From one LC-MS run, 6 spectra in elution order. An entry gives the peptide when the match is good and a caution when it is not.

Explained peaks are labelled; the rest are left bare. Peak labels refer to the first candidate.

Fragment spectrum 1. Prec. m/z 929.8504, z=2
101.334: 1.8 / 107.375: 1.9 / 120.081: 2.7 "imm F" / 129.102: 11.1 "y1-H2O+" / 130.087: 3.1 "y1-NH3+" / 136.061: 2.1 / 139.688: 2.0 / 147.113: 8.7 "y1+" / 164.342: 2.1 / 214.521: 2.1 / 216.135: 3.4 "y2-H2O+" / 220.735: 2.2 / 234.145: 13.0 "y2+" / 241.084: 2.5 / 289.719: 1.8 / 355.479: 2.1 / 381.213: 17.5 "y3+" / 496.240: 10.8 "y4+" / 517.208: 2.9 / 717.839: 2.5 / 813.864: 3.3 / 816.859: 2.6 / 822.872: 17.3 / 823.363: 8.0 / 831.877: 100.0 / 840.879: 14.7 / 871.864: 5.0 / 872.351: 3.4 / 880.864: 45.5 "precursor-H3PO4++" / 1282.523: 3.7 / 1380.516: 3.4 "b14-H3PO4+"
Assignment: GNGS(ph)GGSRENS(ph)TVDFSK
ID confidence: doubtful, 30%
Close rivals: GNGS(ph)GGS(ph)RENSTVDFSK [doubtful, 15%]; GNGSGGS(ph)RENS(ph)TVDFSK [doubtful, 15%]; GNGS(ph)GGSRENST(ph)VDFSK [doubtful, 10%]
Precursor neutral mass: 1857.686 Da

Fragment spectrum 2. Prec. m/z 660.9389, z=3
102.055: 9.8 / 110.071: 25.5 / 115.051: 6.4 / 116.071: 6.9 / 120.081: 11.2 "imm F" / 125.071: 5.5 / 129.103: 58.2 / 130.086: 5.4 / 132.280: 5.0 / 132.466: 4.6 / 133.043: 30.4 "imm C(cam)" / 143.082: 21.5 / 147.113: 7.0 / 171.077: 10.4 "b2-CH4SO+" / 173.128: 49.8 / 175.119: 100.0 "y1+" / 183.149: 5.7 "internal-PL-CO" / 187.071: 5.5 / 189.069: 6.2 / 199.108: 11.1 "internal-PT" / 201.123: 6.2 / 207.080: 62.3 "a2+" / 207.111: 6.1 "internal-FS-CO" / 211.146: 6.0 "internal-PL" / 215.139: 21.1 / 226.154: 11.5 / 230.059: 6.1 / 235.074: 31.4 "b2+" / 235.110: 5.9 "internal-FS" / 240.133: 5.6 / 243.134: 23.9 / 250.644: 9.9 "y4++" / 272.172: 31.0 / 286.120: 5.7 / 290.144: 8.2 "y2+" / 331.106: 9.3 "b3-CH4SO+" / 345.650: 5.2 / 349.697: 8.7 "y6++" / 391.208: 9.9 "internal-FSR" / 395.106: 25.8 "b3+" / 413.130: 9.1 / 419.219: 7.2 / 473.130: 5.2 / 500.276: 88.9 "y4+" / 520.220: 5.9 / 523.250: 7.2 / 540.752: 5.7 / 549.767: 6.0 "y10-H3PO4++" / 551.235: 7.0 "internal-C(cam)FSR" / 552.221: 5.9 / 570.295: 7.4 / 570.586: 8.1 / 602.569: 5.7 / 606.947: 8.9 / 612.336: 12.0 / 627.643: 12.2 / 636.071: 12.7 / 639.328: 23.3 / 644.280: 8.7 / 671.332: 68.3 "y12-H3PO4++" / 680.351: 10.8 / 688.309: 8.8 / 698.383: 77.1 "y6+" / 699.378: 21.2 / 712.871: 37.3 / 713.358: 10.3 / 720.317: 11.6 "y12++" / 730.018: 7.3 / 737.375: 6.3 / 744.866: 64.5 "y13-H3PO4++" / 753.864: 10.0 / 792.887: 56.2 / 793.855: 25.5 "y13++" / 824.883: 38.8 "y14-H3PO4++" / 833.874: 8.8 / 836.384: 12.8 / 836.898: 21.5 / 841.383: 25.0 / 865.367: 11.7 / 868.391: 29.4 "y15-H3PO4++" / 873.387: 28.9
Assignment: M(ox)SC(cam)FSRPSM(ox)S(ph)PTPLDR
ID confidence: leaning, 75%
Close rivals: M(ox)SC(cam)FSRPS(ph)M(ox)SPTPLDR [doubtful, 20%]
Taxon: Homo sapiens | Precursor neutral mass: 1979.795 Da

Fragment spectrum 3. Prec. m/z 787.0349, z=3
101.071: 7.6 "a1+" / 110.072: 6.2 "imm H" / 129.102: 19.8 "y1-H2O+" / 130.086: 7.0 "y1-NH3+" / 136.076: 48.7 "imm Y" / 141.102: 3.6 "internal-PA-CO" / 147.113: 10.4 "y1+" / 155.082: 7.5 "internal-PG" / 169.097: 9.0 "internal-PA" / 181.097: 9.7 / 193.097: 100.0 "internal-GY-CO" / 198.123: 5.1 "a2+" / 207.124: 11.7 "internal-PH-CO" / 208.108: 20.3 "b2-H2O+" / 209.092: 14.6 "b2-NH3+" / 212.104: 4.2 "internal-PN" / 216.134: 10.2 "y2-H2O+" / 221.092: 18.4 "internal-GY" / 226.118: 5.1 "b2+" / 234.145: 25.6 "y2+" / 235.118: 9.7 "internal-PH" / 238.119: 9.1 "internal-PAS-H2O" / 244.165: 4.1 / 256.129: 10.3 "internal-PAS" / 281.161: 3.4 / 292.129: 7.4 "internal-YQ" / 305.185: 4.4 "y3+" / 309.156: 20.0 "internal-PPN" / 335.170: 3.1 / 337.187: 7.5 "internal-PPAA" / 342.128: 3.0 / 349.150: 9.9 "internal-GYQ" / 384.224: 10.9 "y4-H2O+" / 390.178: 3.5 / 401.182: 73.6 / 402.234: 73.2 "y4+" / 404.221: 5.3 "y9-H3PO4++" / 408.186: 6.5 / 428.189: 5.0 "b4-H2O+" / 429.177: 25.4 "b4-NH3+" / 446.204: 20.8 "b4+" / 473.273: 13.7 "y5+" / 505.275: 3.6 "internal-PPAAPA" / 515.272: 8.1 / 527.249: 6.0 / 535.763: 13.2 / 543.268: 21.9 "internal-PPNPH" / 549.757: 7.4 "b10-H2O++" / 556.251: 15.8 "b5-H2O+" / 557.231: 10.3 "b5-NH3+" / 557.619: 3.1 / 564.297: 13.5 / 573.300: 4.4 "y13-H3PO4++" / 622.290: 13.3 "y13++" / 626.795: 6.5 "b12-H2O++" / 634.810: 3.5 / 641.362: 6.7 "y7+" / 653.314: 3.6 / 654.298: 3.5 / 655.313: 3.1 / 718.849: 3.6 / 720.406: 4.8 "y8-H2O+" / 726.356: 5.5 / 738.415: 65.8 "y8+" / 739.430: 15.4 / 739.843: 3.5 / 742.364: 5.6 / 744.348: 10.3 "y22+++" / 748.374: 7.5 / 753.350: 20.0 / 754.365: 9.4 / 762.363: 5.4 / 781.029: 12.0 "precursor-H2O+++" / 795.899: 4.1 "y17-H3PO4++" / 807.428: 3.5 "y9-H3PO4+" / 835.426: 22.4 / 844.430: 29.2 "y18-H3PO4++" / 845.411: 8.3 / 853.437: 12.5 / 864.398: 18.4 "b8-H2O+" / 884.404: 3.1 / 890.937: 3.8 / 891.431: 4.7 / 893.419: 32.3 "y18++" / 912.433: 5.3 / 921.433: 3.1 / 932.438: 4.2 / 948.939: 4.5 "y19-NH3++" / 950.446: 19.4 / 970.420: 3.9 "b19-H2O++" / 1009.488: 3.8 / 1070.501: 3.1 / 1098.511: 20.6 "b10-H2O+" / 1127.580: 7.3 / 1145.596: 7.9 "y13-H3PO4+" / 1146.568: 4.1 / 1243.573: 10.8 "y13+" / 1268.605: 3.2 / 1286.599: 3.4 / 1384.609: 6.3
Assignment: QPGYQPPNPHPGPSS(ph)PPAAPASK
ID confidence: fairly confident, 90%
Close rivals: QPGYQPPNPHPGPS(ph)SPPAAPASK [doubtful, 5%]
Modifications: phosphorylation on S15 | Explained intensity: 71% | Bond coverage: 12 of 22 | Taxon: Homo sapiens | Precursor neutral mass: 2358.083 Da

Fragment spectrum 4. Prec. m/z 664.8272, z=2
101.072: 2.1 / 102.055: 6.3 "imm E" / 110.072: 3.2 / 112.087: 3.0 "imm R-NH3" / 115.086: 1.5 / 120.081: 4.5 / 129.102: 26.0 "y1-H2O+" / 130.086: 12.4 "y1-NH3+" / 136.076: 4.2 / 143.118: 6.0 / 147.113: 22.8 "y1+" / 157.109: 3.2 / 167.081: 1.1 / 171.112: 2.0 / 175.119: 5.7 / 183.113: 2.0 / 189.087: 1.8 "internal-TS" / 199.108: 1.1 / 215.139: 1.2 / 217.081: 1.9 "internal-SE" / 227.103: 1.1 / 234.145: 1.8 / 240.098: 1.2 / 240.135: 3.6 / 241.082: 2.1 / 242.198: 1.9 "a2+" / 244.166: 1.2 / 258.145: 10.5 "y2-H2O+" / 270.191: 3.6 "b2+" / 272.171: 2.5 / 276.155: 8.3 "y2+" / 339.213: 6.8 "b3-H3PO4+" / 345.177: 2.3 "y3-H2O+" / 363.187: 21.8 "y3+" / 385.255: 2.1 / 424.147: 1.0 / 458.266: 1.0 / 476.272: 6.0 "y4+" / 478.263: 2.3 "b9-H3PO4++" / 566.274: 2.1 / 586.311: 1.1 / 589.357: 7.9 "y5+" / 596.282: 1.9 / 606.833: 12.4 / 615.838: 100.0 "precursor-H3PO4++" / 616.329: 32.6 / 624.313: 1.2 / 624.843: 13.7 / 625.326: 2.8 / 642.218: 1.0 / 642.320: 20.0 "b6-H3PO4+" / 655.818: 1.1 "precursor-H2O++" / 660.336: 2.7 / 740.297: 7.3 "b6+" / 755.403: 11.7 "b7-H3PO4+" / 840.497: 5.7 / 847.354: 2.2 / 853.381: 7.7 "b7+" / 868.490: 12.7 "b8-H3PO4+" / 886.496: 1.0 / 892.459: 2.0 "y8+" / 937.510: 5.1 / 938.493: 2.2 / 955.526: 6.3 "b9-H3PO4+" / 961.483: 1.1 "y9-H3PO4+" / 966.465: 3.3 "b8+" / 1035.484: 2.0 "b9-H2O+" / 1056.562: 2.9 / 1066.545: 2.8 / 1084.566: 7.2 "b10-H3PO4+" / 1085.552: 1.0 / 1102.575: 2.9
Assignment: RIS(ph)TSDILSEK
ID confidence: fairly confident, 90%
Close rivals: RISTS(ph)DILSEK [doubtful, 5%]
Modifications: phosphorylation on S3 | Explained intensity: 68% | Bond coverage: 7 of 10 | Taxon: Homo sapiens | Precursor neutral mass: 1327.640 Da

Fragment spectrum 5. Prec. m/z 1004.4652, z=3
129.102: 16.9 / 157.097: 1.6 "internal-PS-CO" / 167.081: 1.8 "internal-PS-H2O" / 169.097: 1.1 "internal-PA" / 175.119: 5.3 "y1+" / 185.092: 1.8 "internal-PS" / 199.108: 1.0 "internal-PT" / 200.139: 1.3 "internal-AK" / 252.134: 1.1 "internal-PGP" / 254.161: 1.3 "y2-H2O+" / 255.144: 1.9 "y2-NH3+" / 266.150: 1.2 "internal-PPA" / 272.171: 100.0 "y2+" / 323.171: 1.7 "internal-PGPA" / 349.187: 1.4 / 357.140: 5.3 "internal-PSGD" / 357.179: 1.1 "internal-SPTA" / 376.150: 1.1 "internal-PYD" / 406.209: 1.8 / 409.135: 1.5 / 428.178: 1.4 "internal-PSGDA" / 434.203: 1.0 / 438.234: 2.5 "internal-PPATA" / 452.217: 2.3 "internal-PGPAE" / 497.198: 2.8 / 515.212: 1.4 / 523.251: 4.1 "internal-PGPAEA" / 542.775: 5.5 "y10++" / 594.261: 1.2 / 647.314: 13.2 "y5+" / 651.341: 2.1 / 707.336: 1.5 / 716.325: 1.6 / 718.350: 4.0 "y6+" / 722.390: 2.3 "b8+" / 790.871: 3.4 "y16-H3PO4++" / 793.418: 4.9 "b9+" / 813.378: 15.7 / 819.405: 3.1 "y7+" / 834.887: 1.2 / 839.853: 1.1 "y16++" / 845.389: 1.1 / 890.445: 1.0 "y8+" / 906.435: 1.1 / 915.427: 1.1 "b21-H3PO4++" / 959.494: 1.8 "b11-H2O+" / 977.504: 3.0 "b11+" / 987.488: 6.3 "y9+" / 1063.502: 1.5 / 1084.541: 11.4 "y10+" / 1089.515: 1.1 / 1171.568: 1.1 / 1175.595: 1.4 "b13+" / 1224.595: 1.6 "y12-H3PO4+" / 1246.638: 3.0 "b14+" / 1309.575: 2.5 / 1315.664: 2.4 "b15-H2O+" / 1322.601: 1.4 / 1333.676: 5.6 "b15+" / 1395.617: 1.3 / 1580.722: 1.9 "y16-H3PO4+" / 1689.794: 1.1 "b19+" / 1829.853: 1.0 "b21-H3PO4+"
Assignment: AAKPGPAEAPSPTASPSGDAS(ph)PPATAPYDPR
ID confidence: leaning, 80%
Close rivals: AAKPGPAEAPSPTASPS(ph)GDASPPATAPYDPR [doubtful, 20%]
Taxon: Homo sapiens | Precursor neutral mass: 3010.374 Da

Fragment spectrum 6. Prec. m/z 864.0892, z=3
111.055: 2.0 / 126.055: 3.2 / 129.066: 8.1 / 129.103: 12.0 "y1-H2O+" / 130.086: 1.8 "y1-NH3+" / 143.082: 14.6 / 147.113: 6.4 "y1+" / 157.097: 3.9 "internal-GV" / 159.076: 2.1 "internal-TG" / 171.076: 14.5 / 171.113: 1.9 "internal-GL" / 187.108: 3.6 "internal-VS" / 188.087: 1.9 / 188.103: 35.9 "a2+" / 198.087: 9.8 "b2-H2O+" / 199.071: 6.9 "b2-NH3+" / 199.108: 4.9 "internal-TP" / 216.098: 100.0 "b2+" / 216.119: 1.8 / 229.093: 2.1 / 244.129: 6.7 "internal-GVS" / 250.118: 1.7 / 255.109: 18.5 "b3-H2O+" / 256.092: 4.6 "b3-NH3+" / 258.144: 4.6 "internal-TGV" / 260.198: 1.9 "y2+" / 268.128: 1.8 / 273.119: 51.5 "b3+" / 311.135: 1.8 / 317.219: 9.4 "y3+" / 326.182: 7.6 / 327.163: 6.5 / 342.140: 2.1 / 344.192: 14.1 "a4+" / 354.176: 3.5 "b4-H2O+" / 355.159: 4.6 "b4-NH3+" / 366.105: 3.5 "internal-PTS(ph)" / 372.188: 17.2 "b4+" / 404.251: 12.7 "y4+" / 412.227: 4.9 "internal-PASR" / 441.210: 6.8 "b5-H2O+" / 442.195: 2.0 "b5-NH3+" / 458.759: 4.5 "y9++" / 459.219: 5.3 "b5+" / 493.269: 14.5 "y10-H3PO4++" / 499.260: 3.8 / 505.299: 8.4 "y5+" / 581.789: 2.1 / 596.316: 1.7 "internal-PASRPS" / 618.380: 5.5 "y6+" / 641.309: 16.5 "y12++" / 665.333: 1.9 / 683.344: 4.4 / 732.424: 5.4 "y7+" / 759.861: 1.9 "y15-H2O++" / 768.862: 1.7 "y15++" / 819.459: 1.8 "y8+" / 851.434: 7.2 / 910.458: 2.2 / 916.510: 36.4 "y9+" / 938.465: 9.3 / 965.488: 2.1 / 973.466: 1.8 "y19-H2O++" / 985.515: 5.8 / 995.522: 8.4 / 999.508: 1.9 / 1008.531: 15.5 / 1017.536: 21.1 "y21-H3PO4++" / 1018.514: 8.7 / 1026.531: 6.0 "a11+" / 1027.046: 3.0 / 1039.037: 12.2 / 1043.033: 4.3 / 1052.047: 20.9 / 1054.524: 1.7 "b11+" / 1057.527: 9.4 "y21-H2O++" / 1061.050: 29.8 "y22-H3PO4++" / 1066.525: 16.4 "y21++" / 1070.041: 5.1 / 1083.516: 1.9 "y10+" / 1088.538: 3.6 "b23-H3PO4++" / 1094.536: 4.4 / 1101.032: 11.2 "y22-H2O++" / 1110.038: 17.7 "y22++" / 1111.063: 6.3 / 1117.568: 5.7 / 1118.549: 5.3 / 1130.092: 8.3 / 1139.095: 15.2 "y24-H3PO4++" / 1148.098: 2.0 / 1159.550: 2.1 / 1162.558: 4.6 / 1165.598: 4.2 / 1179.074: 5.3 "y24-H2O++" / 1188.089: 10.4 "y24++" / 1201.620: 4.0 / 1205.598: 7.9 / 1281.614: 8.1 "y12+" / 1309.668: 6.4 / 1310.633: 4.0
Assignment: NTGVSPASRPSPGTPTS(ph)PSNLTSGLK
ID confidence: confident, 98%
Modifications: phosphorylation on S17 | Explained intensity: 71% | Bond coverage: 16 of 25 | Taxon: Homo sapiens | Precursor neutral mass: 2589.246 Da

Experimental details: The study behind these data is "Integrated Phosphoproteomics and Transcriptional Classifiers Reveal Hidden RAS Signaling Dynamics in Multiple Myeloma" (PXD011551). The biological material was derived from Homo sapiens. Sample details: health: multiple myeloma; strain: AMO-1; extract: phosphopeptide enrichment (Fe3+-IMAC). Cleaved with trypsin. Instrument and fragmentation method: Q Exactive Plus, HCD.